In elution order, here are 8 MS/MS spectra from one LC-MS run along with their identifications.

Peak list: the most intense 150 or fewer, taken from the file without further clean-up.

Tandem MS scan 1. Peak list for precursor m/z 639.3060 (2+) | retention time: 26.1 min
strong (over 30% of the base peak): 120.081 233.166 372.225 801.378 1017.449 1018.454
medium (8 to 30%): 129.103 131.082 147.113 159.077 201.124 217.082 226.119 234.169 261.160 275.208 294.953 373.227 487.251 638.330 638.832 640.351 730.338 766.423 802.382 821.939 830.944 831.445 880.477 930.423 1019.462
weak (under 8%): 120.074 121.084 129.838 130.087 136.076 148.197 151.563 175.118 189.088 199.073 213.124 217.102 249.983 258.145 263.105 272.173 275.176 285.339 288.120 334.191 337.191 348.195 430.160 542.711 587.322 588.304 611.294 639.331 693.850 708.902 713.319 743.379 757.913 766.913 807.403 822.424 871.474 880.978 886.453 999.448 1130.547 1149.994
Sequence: FLSEAQDDPQK (prob. 99%)
Calculated mass: 1276.5935 Da
Assigned peaks: [(120.081, "immonium F"), (121.084, "immonium F M+1"), (129.103, "y1-H2O"), (130.087, "y1-NH3"), (147.113, "y1"), (189.088, "int SE-CO"), (199.073, "int SE-H2O"), (201.124, "int LS"), (217.082, "int SE"), (226.119, "int PQ"), (233.166, "a2"), (234.169, "a2 M+1"), (258.145, "y2-NH3"), (261.160, "b2"), (275.176, "y2"), (288.120, "int SEA"), (348.195, "b3"), (372.225, "y3"), (373.227, "y3 M+1"), (430.160, "int AQDD"), (487.251, "y4"), (713.319, "y6-NH3"), (730.338, "y6"), (801.378, "y7"), (802.382, "y7 M+1"), (930.423, "y8"), (999.448, "y9-H2O"), (1017.449, "y9"), (1018.454, "y9 M+1"), (1019.462, "y9 M+2"), (1130.547, "y10")]

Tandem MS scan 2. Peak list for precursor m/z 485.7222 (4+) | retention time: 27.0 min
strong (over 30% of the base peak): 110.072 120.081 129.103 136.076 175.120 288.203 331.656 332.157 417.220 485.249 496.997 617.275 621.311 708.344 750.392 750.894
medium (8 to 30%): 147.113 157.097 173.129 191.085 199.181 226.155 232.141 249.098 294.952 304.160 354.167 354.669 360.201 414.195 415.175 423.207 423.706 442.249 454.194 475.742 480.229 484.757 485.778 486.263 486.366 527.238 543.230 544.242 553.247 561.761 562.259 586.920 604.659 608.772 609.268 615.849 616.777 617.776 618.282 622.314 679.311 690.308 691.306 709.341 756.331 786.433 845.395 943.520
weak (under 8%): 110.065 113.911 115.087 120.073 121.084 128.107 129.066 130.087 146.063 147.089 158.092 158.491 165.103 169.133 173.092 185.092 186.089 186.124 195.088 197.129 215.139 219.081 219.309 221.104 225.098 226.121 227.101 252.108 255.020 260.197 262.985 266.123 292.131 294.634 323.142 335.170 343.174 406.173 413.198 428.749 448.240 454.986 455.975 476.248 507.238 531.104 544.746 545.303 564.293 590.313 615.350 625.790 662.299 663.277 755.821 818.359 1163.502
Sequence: FQHGGYQYNHSGFGQGR (prob. 99%)
Calculated mass: 1938.8510 Da
Assigned peaks: [(110.072, "immonium H"), (120.081, "immonium F"), (121.084, "immonium F M+1"), (136.076, "immonium Y"), (158.092, "y1-NH3"), (175.120, "y1"), (186.089, "int GQ"), (195.088, "int HG"), (225.098, "int HS"), (227.101, "b4-NH3++"), (232.141, "y2"), (252.108, "int NH"), (292.131, "int YQ"), (343.174, "y3-NH3"), (360.201, "y3"), (406.173, "int QYN"), (413.198, "b3"), (414.195, "y8-H2O++"), (415.175, "int YNH"), (417.220, "y4"), (423.207, "y8++"), (423.706, "y8++ M+1"), (480.229, "y9++"), (527.238, "b5"), (543.230, "int QYNH"), (553.247, "y10-NH3++"), (561.761, "y10++"), (562.259, "y10++ M+1"), (564.293, "y5"), (616.777, "b10++"), (617.275, "y11-NH3++"), (617.776, "y11-NH3++ M+1"), (618.282, "y11-NH3++ M+2"), (621.311, "y6"), (622.314, "y6 M+1"), (625.790, "y11++"), (690.308, "b6"), (691.306, "b6 M+1"), (708.344, "y7"), (755.821, "y14-NH3++"), (818.359, "b7"), (845.395, "y8")]

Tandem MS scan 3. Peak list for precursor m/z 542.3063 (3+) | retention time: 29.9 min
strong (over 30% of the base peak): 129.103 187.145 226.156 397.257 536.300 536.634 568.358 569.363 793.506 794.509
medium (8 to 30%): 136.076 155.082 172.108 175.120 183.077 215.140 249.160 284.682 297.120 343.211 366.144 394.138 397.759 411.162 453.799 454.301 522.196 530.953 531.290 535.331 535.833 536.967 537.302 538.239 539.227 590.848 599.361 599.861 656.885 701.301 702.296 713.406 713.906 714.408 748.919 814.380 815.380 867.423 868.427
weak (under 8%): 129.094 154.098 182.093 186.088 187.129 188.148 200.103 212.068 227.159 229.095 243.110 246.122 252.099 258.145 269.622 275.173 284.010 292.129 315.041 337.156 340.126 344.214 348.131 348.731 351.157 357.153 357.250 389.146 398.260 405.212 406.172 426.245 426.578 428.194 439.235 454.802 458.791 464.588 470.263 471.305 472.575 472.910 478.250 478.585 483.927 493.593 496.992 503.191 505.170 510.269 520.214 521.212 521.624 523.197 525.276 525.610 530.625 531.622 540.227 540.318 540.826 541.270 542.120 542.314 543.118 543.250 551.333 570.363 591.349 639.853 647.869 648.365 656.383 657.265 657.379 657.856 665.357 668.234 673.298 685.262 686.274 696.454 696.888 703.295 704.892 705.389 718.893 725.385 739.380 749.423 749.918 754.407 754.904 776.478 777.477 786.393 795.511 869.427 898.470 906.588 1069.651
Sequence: QANNQYIPKPKPAR (prob. 99%)
Calculated mass: 1623.8845 Da
Assigned peaks: [(136.076, "immonium Y"), (172.108, "y3++"), (175.120, "y1"), (182.093, "b2-H2O"), (183.077, "b2-NH3"), (186.088, "int AN"), (200.103, "b2"), (226.156, "int PK"), (227.159, "int PK M+1"), (229.095, "int NN"), (243.110, "int NQ"), (284.682, "y5++"), (292.129, "int QY"), (297.120, "b3-NH3"), (343.211, "y3"), (344.214, "y3 M+1"), (348.731, "y6++"), (357.153, "int NNQ"), (397.257, "y7++"), (397.759, "y7++ M+1"), (398.260, "y7++ M+2"), (405.212, "int QYI"), (406.172, "int NQY"), (411.162, "b4-NH3"), (428.194, "b4"), (453.799, "y8++"), (454.301, "y8++ M+1"), (454.802, "y8++ M+2"), (471.305, "y4"), (520.214, "int NNQY"), (521.212, "int NNQY M+1"), (535.331, "y9++"), (535.833, "y9++ M+1"), (536.300, "parent-H2O+++"), (536.634, "parent-H2O+++ M+1"), (536.967, "parent-H2O+++ M+2"), (537.302, "parent-H2O+++ M+3"), (538.239, "b5-H2O"), (539.227, "b5-NH3"), (540.227, "b5-NH3 M+1"), (551.333, "y5-NH3"), (568.358, "y5"), (569.363, "y5 M+1"), (570.363, "y5 M+2"), (590.848, "y10-NH3++"), (591.349, "y10-NH3++ M+1"), (599.361, "y10++"), (599.861, "y10++ M+1"), (647.869, "y11-NH3++"), (648.365, "y11-NH3++ M+1"), (656.383, "y11++"), (656.885, "y11++ M+1"), (696.454, "y6"), (701.301, "b6-H2O"), (704.892, "y12-NH3++"), (713.406, "y12++"), (713.906, "y12++ M+1"), (714.408, "y12++ M+2"), (748.919, "y13++"), (749.423, "y13++ M+1"), (749.918, "y13++ M+2"), (776.478, "y7-NH3"), (777.477, "y7-NH3 M+1"), (793.506, "y7"), (794.509, "y7 M+1"), (795.511, "y7 M+2"), (814.380, "b7-H2O"), (815.380, "b7-H2O M+1"), (906.588, "y8"), (1069.651, "y9")]

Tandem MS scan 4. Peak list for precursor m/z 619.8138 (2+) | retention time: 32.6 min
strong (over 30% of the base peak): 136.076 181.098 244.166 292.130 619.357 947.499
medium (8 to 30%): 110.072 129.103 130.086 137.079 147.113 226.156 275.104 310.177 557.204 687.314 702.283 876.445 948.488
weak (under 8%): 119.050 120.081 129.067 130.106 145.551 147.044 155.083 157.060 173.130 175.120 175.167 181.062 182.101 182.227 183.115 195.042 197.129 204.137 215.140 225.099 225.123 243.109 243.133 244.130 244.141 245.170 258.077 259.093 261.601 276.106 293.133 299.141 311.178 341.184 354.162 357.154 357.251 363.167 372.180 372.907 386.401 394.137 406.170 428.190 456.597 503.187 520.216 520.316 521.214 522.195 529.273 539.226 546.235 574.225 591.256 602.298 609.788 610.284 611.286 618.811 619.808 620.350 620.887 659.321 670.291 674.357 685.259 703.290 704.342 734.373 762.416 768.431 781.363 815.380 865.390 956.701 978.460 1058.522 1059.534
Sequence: YQANNQYIPK (prob. 99%)
Calculated mass: 1237.6091 Da
Assigned peaks: [(129.103, "y1-H2O"), (130.086, "y1-NH3"), (130.106, "y1-H2O M+1"), (136.076, "immonium Y"), (137.079, "immonium Y M+1"), (147.113, "y1"), (226.156, "y2-H2O"), (243.109, "int NQ"), (244.166, "y2"), (245.170, "y2 M+1"), (275.104, "b2-NH3"), (276.106, "b2-NH3 M+1"), (292.130, "b2"), (293.133, "b2 M+1"), (357.154, "int NNQ"), (357.251, "y3"), (363.167, "b3"), (406.170, "int NQY"), (428.190, "int QANN"), (520.216, "int NNQY"), (520.316, "y4"), (521.214, "int NNQY M+1"), (574.225, "b5-NH3"), (591.256, "b5"), (702.283, "b6-NH3"), (703.290, "b6-NH3 M+1"), (762.416, "y6"), (947.499, "y8"), (1058.522, "y9-NH3"), (1059.534, "y9-NH3 M+1")]

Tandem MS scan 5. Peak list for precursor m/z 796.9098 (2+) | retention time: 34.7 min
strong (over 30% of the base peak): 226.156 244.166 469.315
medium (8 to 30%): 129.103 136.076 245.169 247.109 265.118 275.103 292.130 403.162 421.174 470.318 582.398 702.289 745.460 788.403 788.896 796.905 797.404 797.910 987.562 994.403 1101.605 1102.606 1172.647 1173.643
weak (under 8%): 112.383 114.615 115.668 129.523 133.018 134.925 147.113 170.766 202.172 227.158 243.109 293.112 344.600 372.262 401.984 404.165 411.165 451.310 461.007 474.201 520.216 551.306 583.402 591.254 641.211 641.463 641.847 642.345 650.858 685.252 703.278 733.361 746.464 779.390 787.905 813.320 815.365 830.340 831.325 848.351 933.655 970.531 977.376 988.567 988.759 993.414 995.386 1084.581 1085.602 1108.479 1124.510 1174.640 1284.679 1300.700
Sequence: EYQANNQYIPKPK (prob. 99%)
Calculated mass: 1591.7995 Da
Assigned peaks: [(129.103, "y1-H2O"), (136.076, "immonium Y"), (147.113, "y1"), (226.156, "y2-H2O"), (227.158, "y2-H2O M+1"), (243.109, "int NQ"), (244.166, "y2"), (245.169, "y2 M+1"), (265.118, "a2"), (275.103, "b2-H2O"), (292.130, "int YQ"), (293.112, "b2"), (372.262, "y3"), (403.162, "b3-H2O"), (404.165, "b3-H2O M+1"), (421.174, "b3"), (469.315, "y4"), (470.318, "y4 M+1"), (474.201, "b4-H2O"), (520.216, "int NNQY"), (551.306, "y9++"), (582.398, "y5"), (583.402, "y5 M+1"), (650.858, "y11++"), (702.289, "b6-H2O"), (703.278, "b6-NH3"), (745.460, "y6"), (746.464, "y6 M+1"), (787.905, "parent-H2O++"), (788.403, "parent-NH3++"), (796.905, "parent++"), (797.404, "parent++ M+1"), (797.910, "parent++ M+2"), (830.340, "b7-H2O"), (831.325, "b7-NH3"), (848.351, "b7"), (970.531, "y8-NH3"), (987.562, "y8"), (988.567, "y8 M+1"), (993.414, "b8-H2O"), (994.403, "b8-NH3"), (1084.581, "y9-NH3"), (1101.605, "y9"), (1102.606, "y9 M+1"), (1124.510, "b9"), (1172.647, "y10"), (1173.643, "y10 M+1"), (1174.640, "y10 M+2"), (1300.700, "y11")]

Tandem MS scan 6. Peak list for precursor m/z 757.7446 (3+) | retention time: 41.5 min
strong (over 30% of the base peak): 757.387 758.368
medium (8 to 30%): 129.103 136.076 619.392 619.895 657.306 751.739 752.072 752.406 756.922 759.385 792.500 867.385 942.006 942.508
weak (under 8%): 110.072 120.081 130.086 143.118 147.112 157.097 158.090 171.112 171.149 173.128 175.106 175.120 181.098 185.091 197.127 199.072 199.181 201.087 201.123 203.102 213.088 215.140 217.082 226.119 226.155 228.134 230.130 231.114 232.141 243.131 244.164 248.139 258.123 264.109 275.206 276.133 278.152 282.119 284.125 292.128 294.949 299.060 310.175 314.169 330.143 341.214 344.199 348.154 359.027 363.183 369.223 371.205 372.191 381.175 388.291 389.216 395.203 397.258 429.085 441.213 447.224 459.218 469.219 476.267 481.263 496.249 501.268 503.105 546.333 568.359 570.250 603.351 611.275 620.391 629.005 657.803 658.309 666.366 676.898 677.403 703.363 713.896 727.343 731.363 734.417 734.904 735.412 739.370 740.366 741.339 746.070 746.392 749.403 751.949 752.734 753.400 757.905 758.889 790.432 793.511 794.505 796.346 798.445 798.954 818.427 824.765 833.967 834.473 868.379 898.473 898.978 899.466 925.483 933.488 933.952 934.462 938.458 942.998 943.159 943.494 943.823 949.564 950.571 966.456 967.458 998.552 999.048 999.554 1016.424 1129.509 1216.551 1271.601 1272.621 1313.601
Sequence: QFLSEAQDDPQKRKPDIKK (prob. 99%)
Calculated mass: 2270.2019 Da
Assigned peaks: [(120.081, "immonium F"), (129.103, "y1-H2O"), (130.086, "y1-NH3"), (147.112, "y1"), (248.139, "a2"), (258.123, "b2-H2O"), (275.206, "y2"), (276.133, "b2"), (371.205, "b3-H2O"), (372.191, "b3-NH3"), (388.291, "y3"), (389.216, "b3"), (459.218, "b4-NH3"), (619.392, "y10++"), (619.895, "y10++ M+1"), (676.898, "y11++"), (677.403, "y11++ M+1"), (734.417, "y12++"), (751.739, "parent-H2O+++"), (752.072, "parent-NH3+++"), (752.406, "parent-NH3+++ M+1"), (752.734, "parent-NH3+++ M+2"), (798.445, "y13++"), (798.954, "y13++ M+1"), (833.967, "y14++"), (834.473, "y14++ M+1"), (898.473, "y15++"), (898.978, "y15++ M+1"), (933.488, "y16-NH3++"), (933.952, "b16-NH3++"), (934.462, "b16-NH3++ M+1"), (942.006, "y16++"), (942.508, "y16++ M+1"), (998.552, "y17++"), (999.048, "y17++ M+1"), (999.554, "y17++ M+2"), (1016.424, "b9-H2O")]

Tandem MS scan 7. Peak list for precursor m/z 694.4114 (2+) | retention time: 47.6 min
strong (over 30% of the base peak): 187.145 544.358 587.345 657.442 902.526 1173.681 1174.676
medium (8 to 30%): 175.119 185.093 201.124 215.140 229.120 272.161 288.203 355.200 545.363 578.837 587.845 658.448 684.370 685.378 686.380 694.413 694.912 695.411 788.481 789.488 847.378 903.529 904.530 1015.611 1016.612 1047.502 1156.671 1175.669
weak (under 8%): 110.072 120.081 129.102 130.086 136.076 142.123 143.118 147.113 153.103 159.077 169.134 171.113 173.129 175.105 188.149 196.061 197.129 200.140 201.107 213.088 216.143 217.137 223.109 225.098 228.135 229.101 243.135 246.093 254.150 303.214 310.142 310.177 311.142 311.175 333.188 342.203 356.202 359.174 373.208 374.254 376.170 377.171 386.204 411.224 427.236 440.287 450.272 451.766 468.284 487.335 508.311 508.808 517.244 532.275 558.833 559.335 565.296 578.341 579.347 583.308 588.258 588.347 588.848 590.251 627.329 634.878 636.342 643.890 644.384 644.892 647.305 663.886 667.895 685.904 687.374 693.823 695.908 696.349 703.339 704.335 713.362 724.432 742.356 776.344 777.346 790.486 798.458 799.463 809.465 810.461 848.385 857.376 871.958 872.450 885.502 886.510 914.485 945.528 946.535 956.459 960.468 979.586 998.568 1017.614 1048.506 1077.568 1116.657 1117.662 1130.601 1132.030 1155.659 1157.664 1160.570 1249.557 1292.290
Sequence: TIGTLNMLGLAKR (prob. 99%)
Calculated mass: 1386.8017 Da
Assigned peaks: [(143.118, "int IG-CO"), (159.077, "int GT"), (171.113, "int IG"), (175.119, "y1"), (187.145, "a2"), (188.149, "a2 M+1"), (197.129, "b2-H2O"), (200.140, "int AK"), (215.140, "b2"), (216.143, "b2 M+1"), (228.135, "int LN"), (246.093, "int NM"), (254.150, "b3-H2O"), (272.161, "b3"), (303.214, "y2"), (355.200, "b4-H2O"), (356.202, "b4-H2O M+1"), (359.174, "int LNM"), (373.208, "b4"), (374.254, "y3"), (386.204, "int GTLN"), (451.766, "y8++"), (468.284, "b5-H2O"), (487.335, "y4"), (508.311, "y9++"), (508.808, "y9++ M+1"), (544.358, "y5"), (545.363, "y5 M+1"), (558.833, "y10++"), (559.335, "y10++ M+1"), (578.341, "y11-H2O++"), (578.837, "y11-NH3++"), (583.308, "b6-NH3"), (587.345, "y11++"), (587.845, "y11++ M+1"), (588.347, "y11++ M+2"), (588.848, "y11++ M+3"), (634.878, "y12-H2O++"), (643.890, "y12++"), (657.442, "y6"), (658.448, "y6 M+1"), (685.904, "parent-NH3++"), (694.413, "parent++"), (694.912, "parent++ M+1"), (695.411, "parent++ M+2"), (695.908, "parent++ M+3"), (713.362, "b7-H2O"), (788.481, "y7"), (789.488, "y7 M+1"), (790.486, "y7 M+2"), (885.502, "y8-NH3"), (886.510, "y8-NH3 M+1"), (902.526, "y8"), (903.529, "y8 M+1"), (904.530, "y8 M+2"), (1015.611, "y9"), (1016.612, "y9 M+1"), (1017.614, "y9 M+2"), (1116.657, "y10"), (1117.662, "y10 M+1"), (1155.659, "y11-H2O"), (1173.681, "y11"), (1174.676, "y11 M+1")]

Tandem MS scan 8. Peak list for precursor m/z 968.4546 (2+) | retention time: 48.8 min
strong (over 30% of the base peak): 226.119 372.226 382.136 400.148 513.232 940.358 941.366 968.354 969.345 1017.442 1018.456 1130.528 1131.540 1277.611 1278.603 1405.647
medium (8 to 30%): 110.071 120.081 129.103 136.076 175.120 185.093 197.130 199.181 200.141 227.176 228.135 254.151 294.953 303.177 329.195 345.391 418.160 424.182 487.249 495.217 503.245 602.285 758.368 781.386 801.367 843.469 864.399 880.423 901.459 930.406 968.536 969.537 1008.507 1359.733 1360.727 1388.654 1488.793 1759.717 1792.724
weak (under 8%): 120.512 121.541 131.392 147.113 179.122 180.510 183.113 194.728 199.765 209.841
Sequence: GSGSEIQFLSEAQDDPQK (prob. 99%)
Calculated mass: 1934.8858 Da
Assigned peaks: [(120.081, "immonium F"), (129.103, "y1-H2O"), (147.113, "y1"), (226.119, "int PQ"), (372.226, "y3"), (400.148, "b5-H2O"), (418.160, "b5"), (487.249, "y4"), (513.232, "b6-H2O"), (602.285, "y5"), (801.367, "y7"), (901.459, "b9-H2O"), (930.406, "y8"), (1017.442, "y9"), (1130.528, "y10"), (1131.540, "y10 M+1"), (1277.611, "y11"), (1388.654, "y12-NH3"), (1405.647, "y12")]

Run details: The specimen is from Homo sapiens. Fragmentation: HCD.